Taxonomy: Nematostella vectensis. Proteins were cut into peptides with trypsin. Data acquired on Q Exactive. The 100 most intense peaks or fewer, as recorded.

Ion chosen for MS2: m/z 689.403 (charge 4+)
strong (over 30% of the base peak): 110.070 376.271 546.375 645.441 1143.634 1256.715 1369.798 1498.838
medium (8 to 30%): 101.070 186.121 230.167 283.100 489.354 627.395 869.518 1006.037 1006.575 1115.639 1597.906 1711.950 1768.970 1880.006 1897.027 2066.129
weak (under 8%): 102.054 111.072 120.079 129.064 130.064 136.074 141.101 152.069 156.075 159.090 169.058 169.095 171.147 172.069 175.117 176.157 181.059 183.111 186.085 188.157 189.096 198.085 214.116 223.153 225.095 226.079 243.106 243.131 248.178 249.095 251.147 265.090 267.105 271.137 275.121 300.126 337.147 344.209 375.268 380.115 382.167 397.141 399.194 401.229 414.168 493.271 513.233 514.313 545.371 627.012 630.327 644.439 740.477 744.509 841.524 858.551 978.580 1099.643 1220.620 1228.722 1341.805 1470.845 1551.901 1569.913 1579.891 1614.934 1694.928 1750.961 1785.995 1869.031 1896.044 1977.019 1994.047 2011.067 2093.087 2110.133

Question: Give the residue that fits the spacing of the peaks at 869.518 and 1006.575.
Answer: The distance between the peaks is 137.057, which fits the residue mass of histidine (H), 137.059.

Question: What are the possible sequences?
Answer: (tmt)-NGLLIEHHLIEVNGQNVVGLK(tmt) (99%)

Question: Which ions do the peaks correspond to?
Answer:
* 101.070 = immonium Q
* 102.054 = immonium E
* 110.070 = immonium H
* 111.072 = immonium H iso1
* 172.069 = int NG
* 186.085 = int GQ
* 186.121 = int VN-CO
* 214.116 = int VN
* 223.153 = int HL-CO
* 230.167 = cleaved tag
* 243.106 = int QN
* 243.131 = int IE
* 249.095 = int EH-H2O
* 251.147 = int HL
* 267.105 = int EH
* 271.137 = int VNG
* 275.121 = int HH
* 300.126 = int NGQ
* 344.209 = b1
* 376.271 = y1
* 399.194 = int VNGQ
* 401.229 = b2
* 414.168 = int NGQN
* 489.354 = y2
* 493.271 = int LIEH
* 514.313 = b3
* 546.375 = y3
* 627.395 = b4
* 645.441 = y4
* 740.477 = b5
* 744.509 = y5
* 841.524 = y6-NH3
* 858.551 = y6
* 869.518 = b6
* 978.580 = a7
* 1006.037 = b16²⁺
* 1006.575 = b7
* 1115.639 = a8
* 1143.634 = b8
* 1228.722 = a9
* 1256.715 = b9
* 1341.805 = a10
* 1369.798 = b10
* 1470.845 = a11
* 1498.838 = b11
* 1569.913 = a12
* 1579.891 = b12-H2O
* 1597.906 = b12
* 1694.928 = b13-NH3
* 1711.950 = b13
* 1750.961 = b14-H2O
* 1768.970 = b14
* 1869.031 = y15-NH3
* 1880.006 = b15-NH3
* 1897.027 = b15
* 1994.047 = b16-NH3
* 2011.067 = b16
* 2110.133 = b17

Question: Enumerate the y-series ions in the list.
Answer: y1, y2, y3, y4, y5 and y6.

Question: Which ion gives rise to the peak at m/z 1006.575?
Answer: m/z: 1006.575 | Ion: b7 | Description: the first 7 residues (NGLLIEH), charge 1+

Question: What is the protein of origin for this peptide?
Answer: PDZ domain-containing protein (NEMVEDRAFT_v1g101975, A7S2D9), residues 192 to 212.